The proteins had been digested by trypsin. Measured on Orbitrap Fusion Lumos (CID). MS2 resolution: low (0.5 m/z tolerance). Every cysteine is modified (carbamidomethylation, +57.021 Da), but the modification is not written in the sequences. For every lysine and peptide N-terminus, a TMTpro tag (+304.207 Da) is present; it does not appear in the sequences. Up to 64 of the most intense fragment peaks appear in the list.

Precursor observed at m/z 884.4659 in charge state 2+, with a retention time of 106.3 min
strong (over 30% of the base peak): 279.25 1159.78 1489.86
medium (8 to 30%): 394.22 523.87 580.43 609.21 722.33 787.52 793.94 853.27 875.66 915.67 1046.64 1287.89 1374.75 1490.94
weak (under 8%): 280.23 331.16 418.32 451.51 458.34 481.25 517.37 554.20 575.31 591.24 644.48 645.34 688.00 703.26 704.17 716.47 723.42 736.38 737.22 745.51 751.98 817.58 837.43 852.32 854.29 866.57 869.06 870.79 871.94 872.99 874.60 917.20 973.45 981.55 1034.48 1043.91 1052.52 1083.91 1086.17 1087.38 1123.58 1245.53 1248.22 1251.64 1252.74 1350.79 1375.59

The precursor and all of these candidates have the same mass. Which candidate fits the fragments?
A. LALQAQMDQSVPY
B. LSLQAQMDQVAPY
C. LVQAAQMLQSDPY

Pick C, LVQAAQMLQSDPY. Matched b and y ions: 4 for A, 5 for B and 22 for C.

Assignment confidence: 99%
Marked peaks: 279.25 = y(2), 394.22 = y(3), 481.25 = y(4), 609.21 = y(5), 722.33 = y(6), 853.27 = y(7), 981.55 = y(8), 1052.52 = y(9), 1123.58 = y(10), 1251.64 = y(11), 418.32 = b(1), 517.37 = b(2), 716.47 = b(4), 787.52 = b(5), 915.67 = b(6), 1046.64 = b(7), 1159.78 = b(8), 1287.89 = b(9), 1374.75 = b(10), 1489.86 = b(11), 591.24 = y(5)-H2O, 875.66 = parent-H2O 2+, 723.42 = y(6) 13C, 854.29 = y(7) 13C, 1252.74 = y(11) 13C, 1375.59 = b(10) 13C, 1490.94 = b(11) 13C